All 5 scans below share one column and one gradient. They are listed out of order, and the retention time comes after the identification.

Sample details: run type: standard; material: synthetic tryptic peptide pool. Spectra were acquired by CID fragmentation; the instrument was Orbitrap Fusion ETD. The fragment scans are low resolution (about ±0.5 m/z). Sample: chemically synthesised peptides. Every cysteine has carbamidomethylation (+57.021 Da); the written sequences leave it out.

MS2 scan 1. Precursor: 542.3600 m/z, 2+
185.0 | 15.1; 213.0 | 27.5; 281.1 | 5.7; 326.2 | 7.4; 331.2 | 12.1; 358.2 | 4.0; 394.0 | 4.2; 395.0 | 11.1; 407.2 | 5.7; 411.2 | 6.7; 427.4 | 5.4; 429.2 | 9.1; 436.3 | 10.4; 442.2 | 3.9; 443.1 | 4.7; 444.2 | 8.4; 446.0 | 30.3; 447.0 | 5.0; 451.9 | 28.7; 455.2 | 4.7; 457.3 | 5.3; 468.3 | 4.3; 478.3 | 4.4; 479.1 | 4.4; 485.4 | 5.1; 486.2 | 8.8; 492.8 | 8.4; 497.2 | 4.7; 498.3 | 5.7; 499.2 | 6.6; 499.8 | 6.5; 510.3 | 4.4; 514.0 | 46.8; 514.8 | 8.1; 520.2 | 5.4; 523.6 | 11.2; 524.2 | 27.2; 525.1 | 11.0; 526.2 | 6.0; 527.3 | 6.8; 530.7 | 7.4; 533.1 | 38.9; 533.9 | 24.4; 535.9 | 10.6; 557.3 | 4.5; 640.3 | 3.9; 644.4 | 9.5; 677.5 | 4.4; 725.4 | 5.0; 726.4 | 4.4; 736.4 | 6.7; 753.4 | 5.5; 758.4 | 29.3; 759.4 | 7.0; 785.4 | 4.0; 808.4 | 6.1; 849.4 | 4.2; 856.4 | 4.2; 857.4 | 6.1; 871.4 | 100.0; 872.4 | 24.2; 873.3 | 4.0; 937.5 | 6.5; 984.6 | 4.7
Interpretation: VLLNSLILAK [0.99]
Ions assigned:
871.4  y8
533.1  precursor-H2O++
758.4  y7
213.0  b2
872.4  y8 M+1
185.0  a2
331.2  y3
436.3  y8++
644.4  y6
492.8  y9++
444.2  y4
326.2  b3
759.4  y7 M+1
527.3  b5
736.4  b7-NH3
937.5  b9
753.4  b7
725.4  a7
984.6  y9
557.3  y5
849.4  b8-NH3
640.3  b6
Recorded at 46.0 min

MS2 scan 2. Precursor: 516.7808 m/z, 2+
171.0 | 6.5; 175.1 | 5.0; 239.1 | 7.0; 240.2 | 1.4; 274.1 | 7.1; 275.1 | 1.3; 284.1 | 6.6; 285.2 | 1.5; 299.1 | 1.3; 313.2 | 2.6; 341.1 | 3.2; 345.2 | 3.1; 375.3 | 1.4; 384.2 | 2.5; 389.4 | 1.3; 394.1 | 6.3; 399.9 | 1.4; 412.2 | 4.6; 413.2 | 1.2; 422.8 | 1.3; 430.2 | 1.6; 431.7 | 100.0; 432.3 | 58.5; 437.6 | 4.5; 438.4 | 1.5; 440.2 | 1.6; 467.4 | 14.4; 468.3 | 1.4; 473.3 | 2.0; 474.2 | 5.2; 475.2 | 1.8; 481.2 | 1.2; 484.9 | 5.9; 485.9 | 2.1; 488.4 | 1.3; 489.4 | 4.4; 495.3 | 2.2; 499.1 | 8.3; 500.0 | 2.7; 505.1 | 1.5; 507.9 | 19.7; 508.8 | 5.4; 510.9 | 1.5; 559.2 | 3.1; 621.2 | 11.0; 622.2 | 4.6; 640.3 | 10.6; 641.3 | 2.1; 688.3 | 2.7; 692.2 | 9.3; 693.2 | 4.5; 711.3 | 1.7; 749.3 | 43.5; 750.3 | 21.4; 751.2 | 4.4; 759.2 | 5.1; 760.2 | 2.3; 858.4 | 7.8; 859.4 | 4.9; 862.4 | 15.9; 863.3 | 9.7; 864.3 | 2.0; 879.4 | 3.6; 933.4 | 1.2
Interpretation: VALGAM[+15.9949]EAVR [0.99]
Ions assigned:
431.7  y8++
749.3  y7
750.3  y7 M+1
507.9  precursor-H2O++
862.4  y8
467.4  y9++
621.2  y5
863.3  y8 M+1
692.2  y6
858.4  b9
274.1  y2
284.1  b3
171.0  b2
394.1  b5-H2O
474.2  y4
759.2  b8
175.1  y1
859.4  b9 M+1
412.2  b5
622.2  y5 M+1
693.2  y6 M+1
341.1  b4
559.2  b6
345.2  y3
688.3  b7
313.2  a4
384.2  a5
760.2  b8 M+1
475.2  y4 M+1
413.2  b5 M+1
Recorded at 23.3 min

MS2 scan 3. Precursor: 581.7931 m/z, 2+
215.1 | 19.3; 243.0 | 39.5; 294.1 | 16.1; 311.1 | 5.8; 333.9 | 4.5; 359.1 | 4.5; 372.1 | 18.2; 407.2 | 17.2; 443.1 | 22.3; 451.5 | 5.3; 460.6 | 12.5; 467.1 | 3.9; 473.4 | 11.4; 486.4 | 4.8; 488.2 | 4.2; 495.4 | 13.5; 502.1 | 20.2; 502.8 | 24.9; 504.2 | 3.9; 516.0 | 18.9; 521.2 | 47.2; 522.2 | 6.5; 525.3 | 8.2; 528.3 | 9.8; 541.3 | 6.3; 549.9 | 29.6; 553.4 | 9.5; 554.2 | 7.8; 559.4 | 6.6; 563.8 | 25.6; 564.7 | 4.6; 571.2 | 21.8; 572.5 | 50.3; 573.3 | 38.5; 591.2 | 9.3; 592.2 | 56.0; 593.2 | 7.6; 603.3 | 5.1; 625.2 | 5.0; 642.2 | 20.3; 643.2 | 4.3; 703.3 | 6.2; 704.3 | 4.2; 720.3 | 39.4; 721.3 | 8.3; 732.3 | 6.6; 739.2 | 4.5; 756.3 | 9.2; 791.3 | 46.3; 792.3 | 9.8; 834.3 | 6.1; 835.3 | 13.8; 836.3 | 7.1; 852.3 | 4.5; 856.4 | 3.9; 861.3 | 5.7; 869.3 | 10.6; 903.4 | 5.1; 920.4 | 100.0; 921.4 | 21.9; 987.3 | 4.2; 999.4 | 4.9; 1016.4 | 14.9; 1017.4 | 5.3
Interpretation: LEEAQANIM[+15.9949]K [0.99]
Ions assigned:
920.4  y8
592.2  y5
572.5  precursor-H2O++
521.2  y4
791.3  y7
243.0  b2
720.3  y6
443.1  b4
921.4  y8 M+1
571.2  b5
642.2  b6
215.1  a2
372.1  b3
407.2  y3
294.1  y2
1016.4  b9
460.6  y8++
869.3  b8
792.3  y7 M+1
756.3  b7
721.3  y6 M+1
525.3  y9++
593.2  y5 M+1
522.2  y4 M+1
703.3  y6-NH3
1017.4  b9 M+1
903.4  y8-NH3
625.2  b6-NH3
999.4  b9-NH3
852.3  b8-NH3
739.2  b7-NH3
643.2  b6 M+1
504.2  y4-NH3
Recorded at 18.3 min

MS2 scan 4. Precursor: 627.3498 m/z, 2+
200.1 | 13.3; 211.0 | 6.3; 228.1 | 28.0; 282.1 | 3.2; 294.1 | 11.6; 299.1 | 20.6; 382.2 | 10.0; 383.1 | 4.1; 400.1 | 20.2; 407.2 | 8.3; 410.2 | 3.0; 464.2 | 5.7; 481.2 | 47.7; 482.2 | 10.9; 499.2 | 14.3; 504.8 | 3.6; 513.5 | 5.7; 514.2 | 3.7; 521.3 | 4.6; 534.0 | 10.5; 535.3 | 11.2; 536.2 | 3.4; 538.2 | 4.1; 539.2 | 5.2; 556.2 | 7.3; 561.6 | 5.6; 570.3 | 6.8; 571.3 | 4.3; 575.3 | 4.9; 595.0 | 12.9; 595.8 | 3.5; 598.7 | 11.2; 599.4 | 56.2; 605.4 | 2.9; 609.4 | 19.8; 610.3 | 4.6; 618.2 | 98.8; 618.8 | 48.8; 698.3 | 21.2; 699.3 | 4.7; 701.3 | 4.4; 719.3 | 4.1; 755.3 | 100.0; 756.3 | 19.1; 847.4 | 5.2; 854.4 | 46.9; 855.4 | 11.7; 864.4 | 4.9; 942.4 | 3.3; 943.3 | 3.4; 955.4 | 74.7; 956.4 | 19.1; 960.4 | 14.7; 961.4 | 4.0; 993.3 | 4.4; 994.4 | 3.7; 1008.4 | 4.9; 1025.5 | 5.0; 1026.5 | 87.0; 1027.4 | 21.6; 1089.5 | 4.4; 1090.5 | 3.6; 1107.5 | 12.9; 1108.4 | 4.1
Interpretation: NLATVGYQLFK [0.99]
Ions assigned:
755.3  y6
618.2  precursor-H2O++
1026.5  y9
955.4  y8
481.2  b5-H2O
854.4  y7
228.1  b2
1027.4  y9 M+1
698.3  y5
299.1  b3
400.1  b4
956.4  y8 M+1
756.3  y6 M+1
960.4  b9
499.2  b5
200.1  a2
1107.5  b10
855.4  y7 M+1
294.1  y2
535.3  y4
382.2  b4-H2O
407.2  y3
556.2  b6
570.3  y10++
211.0  b2-NH3
847.4  b8
539.2  b6-NH3
1008.4  y9-H2O
699.3  y5 M+1
1089.5  b10-H2O
701.3  b7-H2O
538.2  b6-H2O
1108.4  b10 M+1
719.3  b7
961.4  b9 M+1
536.2  y4 M+1
943.3  b9-NH3
942.4  b9-H2O
282.1  b3-NH3
Recorded at 45.4 min

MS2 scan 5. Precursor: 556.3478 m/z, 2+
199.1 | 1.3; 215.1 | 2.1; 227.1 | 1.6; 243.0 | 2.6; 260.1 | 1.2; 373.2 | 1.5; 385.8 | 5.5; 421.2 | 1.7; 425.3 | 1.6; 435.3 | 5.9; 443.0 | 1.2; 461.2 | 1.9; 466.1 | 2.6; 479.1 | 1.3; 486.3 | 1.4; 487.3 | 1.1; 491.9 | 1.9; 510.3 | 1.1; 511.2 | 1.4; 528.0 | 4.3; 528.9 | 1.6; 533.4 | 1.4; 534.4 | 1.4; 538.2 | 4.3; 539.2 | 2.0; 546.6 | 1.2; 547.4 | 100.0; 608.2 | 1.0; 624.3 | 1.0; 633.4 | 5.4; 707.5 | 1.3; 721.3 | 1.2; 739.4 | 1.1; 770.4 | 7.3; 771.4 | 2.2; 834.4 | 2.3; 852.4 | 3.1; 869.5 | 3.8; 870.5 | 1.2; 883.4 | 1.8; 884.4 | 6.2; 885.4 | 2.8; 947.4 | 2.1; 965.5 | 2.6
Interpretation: ELVHFLLLK [0.99]
Ions assigned:
547.4  precursor-H2O++
770.4  y6
435.3  y7++
385.8  y6++
633.4  y5
869.5  y7
243.0  b2
965.5  b8
834.4  b7-H2O
771.4  y6 M+1
215.1  a2
947.4  b8-H2O
870.5  y7 M+1
Recorded at 53.0 min